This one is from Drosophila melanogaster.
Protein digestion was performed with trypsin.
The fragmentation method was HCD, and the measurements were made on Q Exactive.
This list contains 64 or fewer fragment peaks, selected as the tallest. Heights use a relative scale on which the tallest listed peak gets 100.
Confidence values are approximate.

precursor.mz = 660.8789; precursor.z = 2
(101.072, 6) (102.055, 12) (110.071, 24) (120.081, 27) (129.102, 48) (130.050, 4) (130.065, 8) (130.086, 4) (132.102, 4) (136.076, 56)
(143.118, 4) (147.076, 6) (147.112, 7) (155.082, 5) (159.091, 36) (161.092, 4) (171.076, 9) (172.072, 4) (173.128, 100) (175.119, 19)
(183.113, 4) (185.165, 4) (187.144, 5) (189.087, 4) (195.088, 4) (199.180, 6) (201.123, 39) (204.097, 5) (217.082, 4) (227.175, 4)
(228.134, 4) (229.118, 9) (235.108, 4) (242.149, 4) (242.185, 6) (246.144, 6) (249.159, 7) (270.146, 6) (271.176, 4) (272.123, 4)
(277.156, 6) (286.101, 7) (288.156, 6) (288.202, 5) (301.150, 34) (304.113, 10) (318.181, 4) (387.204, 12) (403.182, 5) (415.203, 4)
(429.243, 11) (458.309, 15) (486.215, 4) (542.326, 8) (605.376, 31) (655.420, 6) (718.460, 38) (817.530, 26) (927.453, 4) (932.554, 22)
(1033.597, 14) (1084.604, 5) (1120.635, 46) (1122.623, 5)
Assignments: 175.119 -> y(1); 288.202 -> y(2); 458.309 -> y(4); 605.376 -> y(5); 718.460 -> y(6); 817.530 -> y(7); 932.554 -> y(8); 1033.597 -> y(9); 1120.635 -> y(10); 201.123 -> b(2); 288.156 -> b(3); 271.176 -> y(2)-NH3; 183.113 -> b(2)-H2O; 270.146 -> b(3)-H2O; 486.215 -> b(5)-H2O; 173.128 -> a(2); 161.092 -> int ST-CO; 171.076 -> int ST-H2O; 189.087 -> int ST; 199.180 -> int LL-CO; 217.082 -> int TD; 227.175 -> int LL; 286.101 -> int STD-H2O; 304.113 -> int STD; 318.181 -> int LFG; 403.182 -> int STDV; 120.081 -> imm F
Leading candidate: SLSTDVLFGLLR 99%
Backbone bonds with an ion: 9 of 11; Neutral mass: 1319.743 Da